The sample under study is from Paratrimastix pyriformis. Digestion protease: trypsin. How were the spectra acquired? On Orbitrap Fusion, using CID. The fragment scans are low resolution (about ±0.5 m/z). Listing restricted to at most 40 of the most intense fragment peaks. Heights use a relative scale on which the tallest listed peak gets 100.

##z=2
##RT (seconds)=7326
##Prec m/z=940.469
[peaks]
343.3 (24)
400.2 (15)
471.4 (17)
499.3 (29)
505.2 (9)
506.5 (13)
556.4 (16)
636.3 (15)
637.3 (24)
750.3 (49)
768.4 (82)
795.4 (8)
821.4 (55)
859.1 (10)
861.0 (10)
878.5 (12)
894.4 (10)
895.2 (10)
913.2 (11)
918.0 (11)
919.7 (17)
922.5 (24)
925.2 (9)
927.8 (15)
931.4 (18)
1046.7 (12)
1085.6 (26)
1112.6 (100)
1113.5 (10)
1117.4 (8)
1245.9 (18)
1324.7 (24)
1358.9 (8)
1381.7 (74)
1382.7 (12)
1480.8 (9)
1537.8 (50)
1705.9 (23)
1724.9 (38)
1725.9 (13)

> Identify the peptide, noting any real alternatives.
(+229.16)-LGVGPDSMVC(+57.02)LSMER
Est. probability: 0.99

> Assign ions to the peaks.
mz,ion
343.3,b1
400.2,b2
471.4,a3
499.3,b3
505.2,y4-NH3
556.4,b4
750.3,b6-H2O
768.4,b6
795.4,y6
894.4,y7
931.4,precursor-H2O++
1085.6,b9
1112.6,y9
1113.5,y9 M+1
1324.7,y11
1358.9,b11
1381.7,y12
1382.7,y12 M+1
1480.8,y13
1537.8,y14
1705.9,b14

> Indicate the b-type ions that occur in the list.
b1, b2, b3, b4, b6, b9, b11 and b14.

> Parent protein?
Linear gramicidin synthase subunit C (PAPYR_2616, A0ABQ8UQN4), residues 4049 to 4063.

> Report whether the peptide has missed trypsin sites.
None were missed.